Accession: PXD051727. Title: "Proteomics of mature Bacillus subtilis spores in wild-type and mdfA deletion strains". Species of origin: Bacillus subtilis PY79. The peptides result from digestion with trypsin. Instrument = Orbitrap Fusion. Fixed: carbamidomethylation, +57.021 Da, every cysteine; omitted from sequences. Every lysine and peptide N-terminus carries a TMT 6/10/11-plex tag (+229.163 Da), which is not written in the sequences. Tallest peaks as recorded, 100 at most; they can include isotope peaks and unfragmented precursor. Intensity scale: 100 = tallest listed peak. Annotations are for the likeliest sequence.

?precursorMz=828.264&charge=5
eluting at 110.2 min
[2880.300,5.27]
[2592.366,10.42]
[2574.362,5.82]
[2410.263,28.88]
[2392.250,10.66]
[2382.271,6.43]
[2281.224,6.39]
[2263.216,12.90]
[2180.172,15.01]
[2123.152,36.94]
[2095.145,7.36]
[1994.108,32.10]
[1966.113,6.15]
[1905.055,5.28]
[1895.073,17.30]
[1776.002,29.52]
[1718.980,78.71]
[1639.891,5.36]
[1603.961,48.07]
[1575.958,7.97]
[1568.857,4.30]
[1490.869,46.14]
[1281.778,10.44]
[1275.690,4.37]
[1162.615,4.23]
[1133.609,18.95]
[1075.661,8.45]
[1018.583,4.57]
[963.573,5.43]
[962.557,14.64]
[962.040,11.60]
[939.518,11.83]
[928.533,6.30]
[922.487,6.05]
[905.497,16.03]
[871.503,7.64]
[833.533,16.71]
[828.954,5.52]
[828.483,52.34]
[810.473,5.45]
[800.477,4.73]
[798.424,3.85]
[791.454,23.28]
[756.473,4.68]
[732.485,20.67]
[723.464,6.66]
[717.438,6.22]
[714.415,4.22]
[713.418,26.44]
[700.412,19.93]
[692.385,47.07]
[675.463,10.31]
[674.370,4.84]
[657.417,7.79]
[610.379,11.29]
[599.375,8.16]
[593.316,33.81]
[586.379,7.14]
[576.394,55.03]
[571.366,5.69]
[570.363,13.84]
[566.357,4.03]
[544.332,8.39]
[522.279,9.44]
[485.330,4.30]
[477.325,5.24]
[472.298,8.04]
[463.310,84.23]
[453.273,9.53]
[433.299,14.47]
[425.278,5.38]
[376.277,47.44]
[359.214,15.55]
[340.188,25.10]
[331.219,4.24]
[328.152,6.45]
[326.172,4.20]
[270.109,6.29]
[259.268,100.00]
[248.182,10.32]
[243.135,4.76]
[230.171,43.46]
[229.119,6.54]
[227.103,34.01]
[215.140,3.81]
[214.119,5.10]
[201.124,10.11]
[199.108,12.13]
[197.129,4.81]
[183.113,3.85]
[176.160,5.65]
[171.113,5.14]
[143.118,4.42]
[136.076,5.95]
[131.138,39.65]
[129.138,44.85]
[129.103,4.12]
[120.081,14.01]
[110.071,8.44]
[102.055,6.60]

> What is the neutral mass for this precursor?
4136.284 Da [(m/z − 1.00728) × 5].

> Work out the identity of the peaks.
376.277 y1 +K, 463.310 y2 +S, 576.394 y3 +I, 675.463 y4 +V, 732.485 y5 +G, 833.533 y6 +T, 1075.661 y8 +LE, 359.214 b1 +E, 522.279 b2 +Y, 593.316 b3 +A, 692.385 b4 +V, 791.454 b5 +V, 905.497 b6 +N, 1018.583 b7 +L, 1133.609 b8 +D, 1490.869 b9 +K, 1603.961 b10 +L, 1718.980 b11 +N[Deamidated], 1776.002 b12 +G, 962.040 b13²⁺ +F, 1994.108 b14 +A, 2123.152 b15 +E, 2180.172 b16 +G, 2281.224 b17 +T, 2410.263 b18 +E, 674.370 b4-H2O, 1905.055 b13-H2O, 2263.216 b17-H2O, 2392.250 b18-H2O, 2592.366 b20-H2O, 331.219 a1, 1575.958 a10, 1966.113 a14, 2095.145 a15, 2382.271 a18, 143.118 int AV-CO, 171.113 int AV, 183.113 int VT-H2O, 199.108 int TP, 201.124 int VT, 214.119 int VN, 215.140 int EL-CO, 227.103 int PE, 229.119 int LD, 243.135 int EL, 328.152 int TPE, 340.188 int PEL, 453.273 int PELL, 566.357 int PELLL, 586.379 int LDK, 102.055 imm E, 120.081 imm F, 136.076 imm Y, 230.171 cleaved tag, 129.138 reporter ion, 131.138 reporter ion

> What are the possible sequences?
EYAVVNLDKLN[Deamidated]GFAEGTEVTPELLLETGVISK, high